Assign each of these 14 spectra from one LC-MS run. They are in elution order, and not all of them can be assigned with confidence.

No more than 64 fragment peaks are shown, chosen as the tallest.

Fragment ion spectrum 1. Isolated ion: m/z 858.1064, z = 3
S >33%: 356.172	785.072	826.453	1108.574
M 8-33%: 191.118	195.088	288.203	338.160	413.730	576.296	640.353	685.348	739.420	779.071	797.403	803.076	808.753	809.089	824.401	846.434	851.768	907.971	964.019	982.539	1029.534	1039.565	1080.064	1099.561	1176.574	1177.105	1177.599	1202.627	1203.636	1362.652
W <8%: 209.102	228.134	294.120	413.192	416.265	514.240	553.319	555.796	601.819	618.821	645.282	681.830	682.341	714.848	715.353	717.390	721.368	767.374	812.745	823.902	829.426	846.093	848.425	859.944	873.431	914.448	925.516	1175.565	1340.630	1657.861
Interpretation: FAHGTMLRPVVC(+57.02)YGGVSVSHQLR with an M+1 precursor
ID confidence: 99%
Chemical formula: C113H179N35O30S2; Monoisotopic mass: 2570.2999 Da; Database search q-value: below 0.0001
Peak identities:
- 191.118: a2
- 195.088: internal HG
- 209.102: internal AH
- 288.203: y2
- 338.160: b3-H2O
- 356.172: b3
- 413.192: b4
- 413.730: y7(2+)
- 416.265: y3
- 514.240: b5
- 553.319: y4
- 555.796: b10(2+)
- 601.819: y11(2+)
- 640.353: y5
- 645.282: b6
- 681.830: y12(2+)
- 685.348: b12(2+)
- 739.420: y6
- 785.072: y21(3+)
- 808.753: y22(3+)
- 809.089: y22(3+) iso1
- 823.902: b15(2+)
- 824.401: b15(2+) iso1
- 826.453: y7
- 829.426: y15(2+)
- 851.768: p-H2O(3+)
- 873.431: b16(2+)
- 925.516: y8
- 964.019: y17(2+)
- 982.539: y9
- 1029.534: y18(2+)
- 1039.565: y10
- 1080.064: y19(2+)
- 1099.561: y20-H2O(2+)
- 1108.574: y20(2+)
- 1177.105: y21(2+)
- 1177.599: y21(2+) iso1
- 1202.627: y11
- 1203.636: y11 iso1
- 1362.652: y12
- 1657.861: y15

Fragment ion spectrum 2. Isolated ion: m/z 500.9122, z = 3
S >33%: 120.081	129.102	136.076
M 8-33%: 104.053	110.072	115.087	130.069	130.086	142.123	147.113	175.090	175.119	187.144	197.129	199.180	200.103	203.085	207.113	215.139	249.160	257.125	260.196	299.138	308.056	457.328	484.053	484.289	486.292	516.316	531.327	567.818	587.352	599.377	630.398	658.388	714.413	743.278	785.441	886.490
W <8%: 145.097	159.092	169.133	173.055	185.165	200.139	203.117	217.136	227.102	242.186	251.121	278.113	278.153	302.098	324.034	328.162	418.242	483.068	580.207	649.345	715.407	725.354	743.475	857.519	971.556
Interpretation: FMDADYVAAGAQIK with an M+1 precursor
ID confidence: 99%
Chemical formula: C67H102N16O21S; Monoisotopic mass: 1498.7126 Da; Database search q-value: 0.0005
Peak identities:
- 104.053: immonium M
- 120.081: immonium F
- 129.102: y1-H2O
- 130.086: y1-NH3
- 136.076: immonium Y
- 147.113: y1
- 200.103: internal AAG
- 242.186: y2-H2O
- 251.121: a2
- 257.125: internal GAQ
- 260.196: y2
- 302.098: internal DAD
- 328.162: internal AGAQ
- 516.316: y5
- 580.207: b5
- 587.352: y6
- 658.388: y7
- 743.278: b6

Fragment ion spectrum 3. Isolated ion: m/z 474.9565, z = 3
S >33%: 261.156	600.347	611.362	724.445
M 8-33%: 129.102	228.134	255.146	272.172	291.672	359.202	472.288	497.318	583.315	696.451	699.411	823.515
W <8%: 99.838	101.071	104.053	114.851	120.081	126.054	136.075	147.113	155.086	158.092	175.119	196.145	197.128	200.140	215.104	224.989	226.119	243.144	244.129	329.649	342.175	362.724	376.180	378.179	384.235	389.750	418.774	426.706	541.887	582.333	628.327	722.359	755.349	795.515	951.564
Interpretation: (+57.02)-RGILNLVQISPR
ID confidence: 65%
Peak identities:
- 101.071: immonium Q
- 158.092: y1-NH3
- 175.119: y1
- 228.134: y4-NH3(2+)
- 255.146: y2-NH3
- 272.172: y2
- 291.672: y5-H2O(2+)
- 342.175: y3-NH3
- 359.202: y3
- 362.724: b6(2+)
- 384.235: b3
- 472.288: y4
- 497.318: b4
- 582.333: y5-H2O
- 583.315: y5-NH3
- 600.347: y5
- 611.362: b5
- 696.451: a6
- 699.411: y6
- 724.445: b6
- 795.515: a7
- 823.515: b7
- 951.564: b8

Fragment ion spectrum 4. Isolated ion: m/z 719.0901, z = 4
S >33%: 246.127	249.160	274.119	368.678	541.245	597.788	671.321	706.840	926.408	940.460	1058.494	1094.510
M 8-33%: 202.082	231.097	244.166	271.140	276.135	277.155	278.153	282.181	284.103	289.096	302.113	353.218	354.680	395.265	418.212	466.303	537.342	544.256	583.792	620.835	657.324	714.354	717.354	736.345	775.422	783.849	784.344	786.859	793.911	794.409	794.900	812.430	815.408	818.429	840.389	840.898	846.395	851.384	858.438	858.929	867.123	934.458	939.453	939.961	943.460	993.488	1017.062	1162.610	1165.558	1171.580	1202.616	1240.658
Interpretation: RAAENGHVMDIFAC(+57.02)QLDQTGLHEMK with an M+2 precursor
ID confidence: 95%
Chemical formula: C120H191N37O39S3; Monoisotopic mass: 2870.3262 Da; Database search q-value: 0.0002; From protein: Protein transport protein SEC23 (NEMVEDRAFT_v1g187740, A7SB00); Protein positions: 341-365; Taxon: Nematostella vectensis
Peak identities:
- 278.153: y2
- 368.678: b7(2+)
- 418.212: b8(2+)
- 541.245: b10(2+)
- 544.256: y4
- 597.788: b11(2+)
- 671.321: b12(2+)
- 706.840: b13(2+)
- 714.354: y6
- 736.345: b7
- 786.859: b14(2+)
- 815.408: y7
- 943.460: y8
- 1058.494: y9
- 1171.580: y10

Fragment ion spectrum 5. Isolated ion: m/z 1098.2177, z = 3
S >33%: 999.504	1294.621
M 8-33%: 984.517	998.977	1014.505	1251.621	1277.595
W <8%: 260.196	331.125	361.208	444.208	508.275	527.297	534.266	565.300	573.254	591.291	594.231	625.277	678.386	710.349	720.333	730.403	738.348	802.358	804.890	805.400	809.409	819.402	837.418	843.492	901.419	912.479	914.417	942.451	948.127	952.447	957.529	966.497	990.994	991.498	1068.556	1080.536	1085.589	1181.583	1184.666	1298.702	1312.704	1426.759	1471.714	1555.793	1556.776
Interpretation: unassigned

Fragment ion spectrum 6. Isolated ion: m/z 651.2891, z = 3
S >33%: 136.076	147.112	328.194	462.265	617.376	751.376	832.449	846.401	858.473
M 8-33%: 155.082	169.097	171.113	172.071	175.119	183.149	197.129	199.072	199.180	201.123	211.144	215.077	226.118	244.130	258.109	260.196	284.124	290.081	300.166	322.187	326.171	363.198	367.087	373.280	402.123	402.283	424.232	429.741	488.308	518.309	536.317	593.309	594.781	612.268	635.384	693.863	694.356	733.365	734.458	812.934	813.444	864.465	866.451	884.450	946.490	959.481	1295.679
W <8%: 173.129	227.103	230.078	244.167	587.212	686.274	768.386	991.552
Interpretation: GDNDPIDAC(+57.02)EIGTMVSTR with an M+1 precursor
ID confidence: 99%
Chemical formula: C77H127N23O32S2; Monoisotopic mass: 1949.8459 Da; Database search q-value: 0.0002; From protein: Inorganic pyrophosphatase (NEMVEDRAFT_v1g191879, A7SNY2); Protein positions: 116-133; Taxon: Nematostella vectensis
Peak identities:
- 175.119: y1
- 326.171: internal DPI
- 363.198: y3
- 402.123: b4
- 462.265: y4
- 593.309: y5
- 612.268: b6
- 694.356: y6
- 733.365: y7-H2O
- 751.376: y7
- 864.465: y8

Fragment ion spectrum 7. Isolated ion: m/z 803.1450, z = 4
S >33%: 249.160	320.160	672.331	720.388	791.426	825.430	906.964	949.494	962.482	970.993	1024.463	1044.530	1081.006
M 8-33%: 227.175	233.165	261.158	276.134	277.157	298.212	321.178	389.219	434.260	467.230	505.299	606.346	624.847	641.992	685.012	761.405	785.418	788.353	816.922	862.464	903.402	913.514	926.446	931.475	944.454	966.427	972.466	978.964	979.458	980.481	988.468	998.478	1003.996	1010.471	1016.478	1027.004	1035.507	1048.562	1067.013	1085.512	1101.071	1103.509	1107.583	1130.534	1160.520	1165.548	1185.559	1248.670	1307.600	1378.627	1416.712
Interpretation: YIQEHMTISVDELGRDC(+57.02)IVSAANTALSSK with an M+1 precursor
ID confidence: 99%
Chemical formula: C135H222N38O48S2; Monoisotopic mass: 3207.5540 Da; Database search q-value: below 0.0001; From protein: T-complex protein 1 subunit alpha (NEMVEDRAFT_v1g109595, A7S924); Protein positions: 81-109; Taxon: Nematostella vectensis
Peak identities:
- 249.160: a2
- 277.157: b2
- 321.178: y3
- 434.260: y4
- 505.299: y5
- 606.346: y6
- 720.388: y7
- 791.426: y8
- 862.464: y9
- 903.402: b7
- 931.475: y10-H2O
- 944.454: b16(2+)
- 949.494: y10
- 998.478: b8-H2O
- 1003.996: y19(2+)
- 1016.478: b8
- 1024.463: b17(2+)
- 1044.530: y20-H2O(2+)
- 1048.562: y11
- 1081.006: b18(2+)
- 1085.512: b9-H2O
- 1103.509: b9
- 1130.534: b19(2+)
- 1165.548: b20-NH3(2+)
- 1185.559: b10-NH3

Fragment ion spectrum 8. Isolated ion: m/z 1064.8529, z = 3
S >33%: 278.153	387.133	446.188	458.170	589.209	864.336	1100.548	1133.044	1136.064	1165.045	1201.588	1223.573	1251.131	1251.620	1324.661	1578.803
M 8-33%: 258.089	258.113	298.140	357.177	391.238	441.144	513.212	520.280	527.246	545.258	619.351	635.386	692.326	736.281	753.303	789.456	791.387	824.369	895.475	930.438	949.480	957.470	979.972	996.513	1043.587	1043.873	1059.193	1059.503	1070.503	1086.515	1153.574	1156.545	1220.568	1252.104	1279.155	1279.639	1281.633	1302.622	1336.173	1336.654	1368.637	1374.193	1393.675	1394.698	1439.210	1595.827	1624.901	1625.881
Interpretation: TSQEVFVMAPH(+57.02)SKDPSIQGFC(+57.02)GIVEIMK
ID confidence: 40%
Other contenders: TSQEVFVMAPHSK(+57.02)DPSIQGFC(+57.02)GIVEIMK, probability 30%
Same sequence; the site is what is uncertain.
Peak identities (best match):
- 278.153: y2
- 357.177: internal QEV
- 391.238: y3
- 446.188: b4
- 520.280: y4
- 527.246: b5-H2O
- 545.258: b5
- 619.351: y5
- 692.326: b6
- 789.456: y7
- 791.387: b7
- 949.480: y8
- 1100.548: y19(2+)
- 1136.064: y20(2+)
- 1153.574: y10
- 1201.588: y21(2+)
- 1251.131: y22(2+)
- 1281.633: y11
- 1324.661: y23(2+)
- 1374.193: y24(2+)
- 1578.803: y14

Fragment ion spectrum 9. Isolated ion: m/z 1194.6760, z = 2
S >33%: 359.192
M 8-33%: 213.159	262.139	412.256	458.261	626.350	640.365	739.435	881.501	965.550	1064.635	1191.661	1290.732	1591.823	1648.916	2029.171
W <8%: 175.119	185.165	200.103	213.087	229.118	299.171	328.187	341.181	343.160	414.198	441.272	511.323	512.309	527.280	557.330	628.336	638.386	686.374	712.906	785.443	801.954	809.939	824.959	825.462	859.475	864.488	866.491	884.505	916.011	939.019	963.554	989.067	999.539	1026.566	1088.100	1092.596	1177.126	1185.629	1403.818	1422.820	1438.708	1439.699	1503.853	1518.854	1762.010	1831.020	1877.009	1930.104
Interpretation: LVAQVDLPEPVKVDVVEVVPDK with an M+1 precursor
ID confidence: 99%
Chemical formula: C109H183N25O34; Monoisotopic mass: 2386.3359 Da; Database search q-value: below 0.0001; From protein: Glycine--tRNA ligase (NEMVEDRAFT_v1g162025, A7RRU7); Protein positions: 426-447; Taxon: Nematostella vectensis
Peak identities:
- 185.165: a2
- 200.103: internal AQ
- 213.087: internal PD
- 213.159: b2
- 229.118: internal DL
- 262.139: y2
- 299.171: internal VAQ
- 328.187: internal VDL
- 341.181: y3-H2O
- 343.160: internal QVD
- 359.192: y3
- 412.256: b4
- 414.198: internal AQVD
- 458.261: y4
- 511.323: b5
- 557.330: y5
- 626.350: b6
- 638.386: internal PVKVDV
- 686.374: y6
- 739.435: b7
- 785.443: y7
- 801.954: b15(2+)
- 824.959: y15(2+)
- 825.462: y15(2+) iso1
- 866.491: y8-H2O
- 881.501: y16(2+)
- 884.505: y8
- 916.011: b17(2+)
- 939.019: y17(2+)
- 965.550: b18(2+)
- 999.539: y9
- 1088.100: y20(2+)
- 1422.820: y13
- 1503.853: b14
- 1648.916: y15
- 1762.010: y16
- 1831.020: b17
- 1877.009: y17
- 1930.104: b18
- 2029.171: b19

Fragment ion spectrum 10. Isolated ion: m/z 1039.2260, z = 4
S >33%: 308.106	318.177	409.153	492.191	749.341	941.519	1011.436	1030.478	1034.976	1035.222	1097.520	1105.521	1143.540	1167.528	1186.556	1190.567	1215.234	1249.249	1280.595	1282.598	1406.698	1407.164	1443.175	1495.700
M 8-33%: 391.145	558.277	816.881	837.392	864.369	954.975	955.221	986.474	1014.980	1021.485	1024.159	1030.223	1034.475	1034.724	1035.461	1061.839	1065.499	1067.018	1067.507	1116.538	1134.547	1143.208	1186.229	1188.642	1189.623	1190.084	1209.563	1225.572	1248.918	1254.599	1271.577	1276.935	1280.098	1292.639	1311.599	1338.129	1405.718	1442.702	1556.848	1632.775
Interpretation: C(+57.02)FTTSELMNWAHVQQQYGPELHGSALGVFDTNTDNGK with an M+1 precursor
ID confidence: 90%
Other contenders: C(+57.02)FTTSELMN(+0.98)WAHVQQQYGPELHGSALGVFDTNTDNGK, probability 5%
A deamidated peptide is hard to tell from a heavier isotope of the unmodified one.
Chemical formula: C180H266N50O60S2; Monoisotopic mass: 4151.8742 Da; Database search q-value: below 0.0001
Peak identities (best match):
- 308.106: b2
- 318.177: y3
- 391.145: b3-H2O
- 409.153: b3
- 492.191: b4-H2O
- 749.341: y7
- 816.881: y16(2+)
- 864.369: y8
- 986.474: y19(2+)
- 1011.436: y9
- 1014.980: y20(2+)
- 1034.475: p-H2O(4+)
- 1034.724: p-NH3(4+)
- 1034.976: p-NH3(4+) iso1
- 1035.222: p-NH3(4+) iso2
- 1061.839: y29(3+)
- 1105.521: y30(3+)
- 1143.208: y31(3+)
- 1143.540: y31(3+) iso1
- 1167.528: y11
- 1186.229: y32(3+)
- 1186.556: y32(3+) iso1
- 1215.234: y33(3+)
- 1248.918: y34(3+)
- 1249.249: y34(3+) iso1
- 1280.098: y24-NH3(2+)
- 1280.595: y24-NH3(2+) iso1
- 1282.598: y35(3+)
- 1338.129: y25(2+)
- 1495.700: y15
- 1632.775: y16

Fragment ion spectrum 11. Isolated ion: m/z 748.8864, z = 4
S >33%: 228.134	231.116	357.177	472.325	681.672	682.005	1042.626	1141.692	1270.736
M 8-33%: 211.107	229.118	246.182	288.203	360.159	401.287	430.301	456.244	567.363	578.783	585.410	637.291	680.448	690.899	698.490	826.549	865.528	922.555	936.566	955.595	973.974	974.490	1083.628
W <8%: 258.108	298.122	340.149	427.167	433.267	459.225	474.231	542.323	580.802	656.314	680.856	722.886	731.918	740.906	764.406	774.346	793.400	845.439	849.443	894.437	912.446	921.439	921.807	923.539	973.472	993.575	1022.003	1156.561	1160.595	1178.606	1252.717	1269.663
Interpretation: MVEVLAEEAH(+57.02)VVTPMSEFAGQIHAIVK
ID confidence: 30%
Peak identities:
- 231.116: b2
- 246.182: y2
- 360.159: b3
- 430.301: y4
- 433.267: y8(2+)
- 459.225: b4
- 542.323: y10(2+)
- 567.363: y5
- 680.448: y6
- 764.406: y14(2+)
- 845.439: y23(3+)
- 865.528: y8
- 936.566: y9
- 1083.628: y10

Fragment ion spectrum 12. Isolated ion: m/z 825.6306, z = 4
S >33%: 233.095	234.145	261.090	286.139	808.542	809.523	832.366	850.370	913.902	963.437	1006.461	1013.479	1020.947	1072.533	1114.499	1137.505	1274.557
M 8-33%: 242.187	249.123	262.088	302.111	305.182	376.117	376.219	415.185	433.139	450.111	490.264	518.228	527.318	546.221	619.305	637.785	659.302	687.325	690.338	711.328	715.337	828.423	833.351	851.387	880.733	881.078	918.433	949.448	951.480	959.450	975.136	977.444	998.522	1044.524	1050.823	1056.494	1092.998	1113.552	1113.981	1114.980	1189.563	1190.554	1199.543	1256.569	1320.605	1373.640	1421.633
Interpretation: MEDGIIKDGLWDVYNQFHMGVC(+57.02)AENAASK with an M+1 precursor
ID confidence: 99%
Chemical formula: C143H216N38O46S3; Monoisotopic mass: 3297.4893 Da; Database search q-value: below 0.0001; From protein: acetyl-CoA C-acetyltransferase (NEMVEDRAFT_v1g239738, A7RPB4); Protein positions: 138-166; Taxon: Nematostella vectensis
Peak identities:
- 233.095: a2
- 234.145: y2
- 242.187: internal IK
- 261.090: b2
- 286.139: internal DGI
- 302.111: internal WD
- 305.182: y3
- 376.117: b3
- 376.219: y4
- 415.185: internal EDGI
- 433.139: b4
- 490.264: y5
- 518.228: a5
- 546.221: b5
- 619.305: y6
- 637.785: y12(2+)
- 659.302: b6
- 687.325: b12(2+)
- 690.338: y7
- 711.328: y13(2+)
- 832.366: y15(2+)
- 833.351: y8-NH3
- 850.370: y8
- 880.733: y23(3+)
- 913.902: y16(2+)
- 918.433: y24(3+)
- 949.448: y9
- 959.450: b9
- 963.437: y17(2+)
- 975.136: y26(3+)
- 1006.461: y10
- 1013.479: y27(3+)
- 1020.947: y18(2+)
- 1056.494: y28(3+)
- 1072.533: b10
- 1113.981: y19(2+)
- 1137.505: y11
- 1256.569: y22(2+)
- 1274.557: y12
- 1320.605: y23(2+)
- 1373.640: b12
- 1421.633: y13

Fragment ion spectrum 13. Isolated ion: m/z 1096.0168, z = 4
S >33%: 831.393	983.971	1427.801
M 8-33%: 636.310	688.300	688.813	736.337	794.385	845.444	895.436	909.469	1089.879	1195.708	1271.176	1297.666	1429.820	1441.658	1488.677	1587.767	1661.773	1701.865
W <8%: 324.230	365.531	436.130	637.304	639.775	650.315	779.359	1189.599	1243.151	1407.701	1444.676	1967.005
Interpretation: SPIYHLDGFNC(+57.02)ALVIFQGDEDEVVPPNQAQMMFDAVNAK with an M+1 precursor
ID confidence: 60%
Peak identities:
- 636.310: internal PPNQAQ
- 688.300: b12(2+)
- 736.337: b13-NH3(2+)
- 794.385: b14(2+)
- 831.393: y15(2+)
- 895.436: y8
- 1488.677: b13
- 1587.767: b14
- 1661.773: y15

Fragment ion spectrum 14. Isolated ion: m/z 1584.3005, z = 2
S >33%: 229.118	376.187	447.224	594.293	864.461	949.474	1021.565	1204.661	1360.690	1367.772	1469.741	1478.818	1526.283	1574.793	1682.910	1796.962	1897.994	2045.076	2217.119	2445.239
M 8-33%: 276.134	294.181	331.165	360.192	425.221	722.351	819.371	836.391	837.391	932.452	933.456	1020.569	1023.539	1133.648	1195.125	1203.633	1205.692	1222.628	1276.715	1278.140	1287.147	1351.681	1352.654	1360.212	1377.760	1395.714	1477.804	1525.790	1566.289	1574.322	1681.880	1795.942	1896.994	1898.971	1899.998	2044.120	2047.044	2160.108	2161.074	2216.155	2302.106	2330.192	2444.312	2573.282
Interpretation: DLFAFQNLGDFTN(+0.98)GFTTAAIRPTGALMFK with an M+2 precursor
ID confidence: 90%
Chemical formula: C146H217N35O42S; Monoisotopic mass: 3164.5641 Da; From protein: alpha-galactosidase (NEMVEDRAFT_v1g220553, A7T0R0); Protein positions: 156-184; Taxon: Nematostella vectensis
Peak identities:
- 229.118: b2
- 276.134: internal FQ
- 294.181: y2
- 376.187: b3
- 425.221: y3
- 447.224: b4
- 594.293: b5
- 722.351: b6
- 819.371: b7-NH3
- 836.391: b7
- 837.391: b7 iso1
- 864.461: y8
- 932.452: b8-NH3
- 933.456: b8-NH3 iso1
- 949.474: b8
- 1020.569: y9
- 1021.565: y9 iso1
- 1133.648: y10
- 1222.628: y23(2+)
- 1278.140: y24-NH3(2+)
- 1351.681: y25-NH3(2+)
- 1395.714: y26(2+)
- 1477.804: y14
- 1478.818: y14 iso1
- 1525.790: y28(2+)
- 1526.283: y28(2+) iso1
- 1574.793: p-NH3(2+)
- 1681.880: y16
- 1796.962: y17
- 1897.994: y18
- 2045.076: y19
- 2160.108: y20
- 2217.119: y21
- 2302.106: b21
- 2330.192: y22

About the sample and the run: Source organism: Nematostella vectensis. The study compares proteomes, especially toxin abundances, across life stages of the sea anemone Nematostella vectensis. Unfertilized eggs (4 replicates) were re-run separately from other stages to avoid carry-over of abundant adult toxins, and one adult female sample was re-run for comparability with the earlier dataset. Digestion enzyme: trypsin. MS2 spectra: HCD, acquired on Q Exactive.